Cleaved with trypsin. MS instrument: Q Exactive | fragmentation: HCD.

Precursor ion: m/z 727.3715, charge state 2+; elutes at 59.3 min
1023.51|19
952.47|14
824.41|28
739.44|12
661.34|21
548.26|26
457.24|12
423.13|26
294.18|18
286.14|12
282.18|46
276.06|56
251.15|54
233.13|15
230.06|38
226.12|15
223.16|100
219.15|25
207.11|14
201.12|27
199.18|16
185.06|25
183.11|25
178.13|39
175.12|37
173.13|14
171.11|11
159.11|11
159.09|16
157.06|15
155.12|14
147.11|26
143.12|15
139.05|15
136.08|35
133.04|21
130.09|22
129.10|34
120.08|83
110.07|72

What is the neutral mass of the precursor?
1452.728 Da. Working: subtract the proton mass 1.00728 from the m/z, then multiply by 2.

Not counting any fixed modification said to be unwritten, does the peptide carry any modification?
Yes (carbamidomethylation on C9).

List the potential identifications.
LSVMAQYLC[+57.0215]NVR, 99%

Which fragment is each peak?
y1	175.12
y4	548.26
y5	661.34
y6	824.41
y7	952.47
y8	1023.51
b2	201.12
b2-H2O	183.11
b3-H2O	282.18
a2	173.13
immonium C(cam)	133.04
immonium Y	136.08

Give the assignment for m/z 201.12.
The peak at m/z 201.12 comes from b2, that is, the first 2 residues (LS), charge 1+.